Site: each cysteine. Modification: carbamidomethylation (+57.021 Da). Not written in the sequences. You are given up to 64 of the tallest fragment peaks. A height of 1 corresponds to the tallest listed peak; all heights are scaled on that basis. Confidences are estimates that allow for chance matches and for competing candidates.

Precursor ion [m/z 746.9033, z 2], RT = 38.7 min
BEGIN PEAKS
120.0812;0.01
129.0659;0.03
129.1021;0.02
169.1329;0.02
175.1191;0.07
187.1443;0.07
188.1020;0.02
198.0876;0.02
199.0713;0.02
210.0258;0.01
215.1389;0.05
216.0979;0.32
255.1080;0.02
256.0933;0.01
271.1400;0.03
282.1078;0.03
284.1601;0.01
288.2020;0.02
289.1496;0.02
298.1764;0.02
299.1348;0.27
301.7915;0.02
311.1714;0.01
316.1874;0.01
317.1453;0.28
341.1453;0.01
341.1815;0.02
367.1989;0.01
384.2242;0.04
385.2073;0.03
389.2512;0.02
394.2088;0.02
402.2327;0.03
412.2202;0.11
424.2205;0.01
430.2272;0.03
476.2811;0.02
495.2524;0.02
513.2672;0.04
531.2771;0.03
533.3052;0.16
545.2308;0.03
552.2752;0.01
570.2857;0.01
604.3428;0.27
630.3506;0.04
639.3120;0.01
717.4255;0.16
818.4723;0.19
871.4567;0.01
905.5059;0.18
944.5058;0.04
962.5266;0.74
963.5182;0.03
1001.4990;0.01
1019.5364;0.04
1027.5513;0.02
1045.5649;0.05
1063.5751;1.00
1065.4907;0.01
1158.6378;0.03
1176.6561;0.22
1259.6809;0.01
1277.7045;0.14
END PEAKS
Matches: {"TNTLTGSTIAGSTLR": "secure, 99%"}
PTMs: none | Molecular formula: C61H109N19O24 | Theoretical neutral mass: 1491.7893 Da | Backbone bonds with an ion: 13 of 14 | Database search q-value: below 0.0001 | From protein: Uncharacterized protein (SMACR_06560, A0A8S8ZS49) | Residues: 320-334 | Taxon: Sordaria macrospora
Peak labels: [(129.0659, "internal-AG"), (175.1191, "y1"), (187.1443, "internal-TL-CO"), (188.1020, "a2"), (198.0876, "b2-H2O"), (199.0713, "b2-NH3"), (215.1389, "internal-TL"), (216.0979, "b2"), (288.2020, "y2"), (289.1496, "a3"), (298.1764, "internal-TLT-H2O"), (299.1348, "b3-H2O"), (316.1874, "internal-TLT"), (317.1453, "b3"), (389.2512, "y3"), (402.2327, "a4"), (412.2202, "b4-H2O"), (430.2272, "b4"), (476.2811, "y4"), (513.2672, "b5-H2O"), (531.2771, "b5"), (533.3052, "y5"), (570.2857, "b6-H2O"), (604.3428, "y6"), (630.3506, "y13-H2O^2"), (717.4255, "y7"), (818.4723, "y8"), (871.4567, "b9-H2O"), (905.5059, "y9"), (962.5266, "y10"), (1045.5649, "y11-H2O"), (1063.5751, "y11"), (1158.6378, "y12-H2O"), (1176.6561, "y12"), (1277.7045, "y13")]

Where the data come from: Sample from Sordaria macrospora. Conditions of this sample: strain: R19027 (wild type); genotype: wild type; genome: PRJNA391581; material: mycelium; time: 7 days; medium: BMM liquid medium; method: trypsin digestion, pH 8. The digesting enzyme was trypsin.